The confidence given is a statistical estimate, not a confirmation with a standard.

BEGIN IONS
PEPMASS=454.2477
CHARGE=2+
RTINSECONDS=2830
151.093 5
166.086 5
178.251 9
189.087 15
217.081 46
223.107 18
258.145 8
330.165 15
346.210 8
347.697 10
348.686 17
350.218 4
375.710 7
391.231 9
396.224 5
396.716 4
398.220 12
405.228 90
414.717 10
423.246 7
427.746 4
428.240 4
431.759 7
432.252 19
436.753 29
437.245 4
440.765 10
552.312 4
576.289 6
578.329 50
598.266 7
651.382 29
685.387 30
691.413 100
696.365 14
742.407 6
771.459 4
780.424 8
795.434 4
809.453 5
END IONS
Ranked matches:
1. SEIGKAVGF | secure
Elemental formula: C41H66N10O13; Calculated mass: 906.4811 Da; Intensity explained: 46%; Backbone bonds with an ion: 5 of 8; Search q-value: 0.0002; Protein: Claspin (CLSPN, Q9HAW4); Order not fixed by the main ion series: S1-E2, G4-K5, A6-V7
Fragment ions:
166.09: y1
189.09: a2
217.08: b2
223.11: y2
258.15: b5^2
330.17: b3
346.21: y7^2
578.33: y6
685.39: b7
691.41: y7
742.41: b8

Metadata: Organism of origin: Homo sapiens. Sample details: material: CD34-enriched hematopoietic progenitor cells from mobilized blood; clinical group: benign (no hematological malignancy); extract: HLA class I peptides (W6/32 immunoaffinity); method: nano-LC-MS/MS, Orbitrap Fusion Lumos, CID, positive. Proteolytic digestion was not part of the sample preparation. Note that fragmentation was by CID.